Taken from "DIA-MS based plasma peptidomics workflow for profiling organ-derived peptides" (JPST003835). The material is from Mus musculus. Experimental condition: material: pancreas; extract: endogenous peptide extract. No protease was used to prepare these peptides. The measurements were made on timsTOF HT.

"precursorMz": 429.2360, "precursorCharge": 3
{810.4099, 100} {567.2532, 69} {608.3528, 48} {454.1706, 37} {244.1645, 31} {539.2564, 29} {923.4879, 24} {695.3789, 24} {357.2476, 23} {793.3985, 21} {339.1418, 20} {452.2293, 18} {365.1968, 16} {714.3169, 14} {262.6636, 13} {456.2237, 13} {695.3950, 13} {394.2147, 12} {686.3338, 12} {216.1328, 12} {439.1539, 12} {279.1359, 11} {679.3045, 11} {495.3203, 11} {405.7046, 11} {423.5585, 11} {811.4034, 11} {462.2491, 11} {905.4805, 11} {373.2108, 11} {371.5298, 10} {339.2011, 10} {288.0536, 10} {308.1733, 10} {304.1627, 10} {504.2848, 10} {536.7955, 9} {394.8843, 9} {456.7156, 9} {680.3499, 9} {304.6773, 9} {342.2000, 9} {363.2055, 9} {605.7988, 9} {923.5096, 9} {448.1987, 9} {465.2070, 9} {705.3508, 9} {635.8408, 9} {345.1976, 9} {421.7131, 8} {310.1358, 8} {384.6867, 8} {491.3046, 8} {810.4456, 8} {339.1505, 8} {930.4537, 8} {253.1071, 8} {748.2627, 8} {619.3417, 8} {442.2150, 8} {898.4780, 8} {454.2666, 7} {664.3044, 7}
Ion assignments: 216.1328 = b2, 244.1645 = y2, 304.6773 = y6(2+), 339.1418 = SGGH internal, 357.2476 = y3, 405.7046 = y8(2+), 423.5585 = precursor-NH3(3+), 456.2237 = b9-H2O(2+), 456.7156 = b9-NH3(2+), 462.2491 = y9(2+), 608.3528 = y6, 695.3789 = y7, 810.4099 = y8, 905.4805 = y9-H2O, 923.4879 = y9
Best candidate: SKFLDSGGHLPK (99%)
PTMs: none; Molecular formula: C58H92N16O17; Intensity explained: 37%; Bonds covered: 7 of 11; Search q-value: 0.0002; Organism: Mus musculus; Stretches of unproven order: S1-K2, G7-H9, P11-K12